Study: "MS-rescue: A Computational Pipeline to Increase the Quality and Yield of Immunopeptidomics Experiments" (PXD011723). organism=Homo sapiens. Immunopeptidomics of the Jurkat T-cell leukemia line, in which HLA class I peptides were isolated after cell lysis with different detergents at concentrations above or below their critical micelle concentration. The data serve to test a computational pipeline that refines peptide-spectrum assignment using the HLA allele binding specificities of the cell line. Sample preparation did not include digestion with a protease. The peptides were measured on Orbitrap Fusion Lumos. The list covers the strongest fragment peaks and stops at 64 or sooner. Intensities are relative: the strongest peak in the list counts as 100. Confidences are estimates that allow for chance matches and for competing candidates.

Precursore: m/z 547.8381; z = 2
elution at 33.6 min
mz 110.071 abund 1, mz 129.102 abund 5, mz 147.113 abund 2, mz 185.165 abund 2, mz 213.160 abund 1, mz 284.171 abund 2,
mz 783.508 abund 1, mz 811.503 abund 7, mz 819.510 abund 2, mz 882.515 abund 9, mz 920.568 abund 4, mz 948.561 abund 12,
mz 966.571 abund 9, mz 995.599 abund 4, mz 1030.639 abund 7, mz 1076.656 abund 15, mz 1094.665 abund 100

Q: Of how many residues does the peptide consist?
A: It has 9 residues.

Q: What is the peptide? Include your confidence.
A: VLSERLLHK
Assignment confidence: 99%

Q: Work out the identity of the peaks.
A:
mz,ion
110.071,imm H
129.102,y1-H2O
147.113,y1
185.165,a2
213.160,b2
284.171,y2
783.508,a7
811.503,b7
882.515,y7
920.568,a8
948.561,b8
995.599,y8
1094.665,p

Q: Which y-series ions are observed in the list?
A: y1, y2, y7 and y8.

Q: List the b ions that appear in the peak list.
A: b2, b7 and b8.

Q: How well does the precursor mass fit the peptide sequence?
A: Theoretical m/z 547.8377; mass error +0.8 ppm.

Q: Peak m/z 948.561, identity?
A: At m/z 948.561 the ion is b8, which denotes the first 8 residues (VLSERLLH), charge 1+.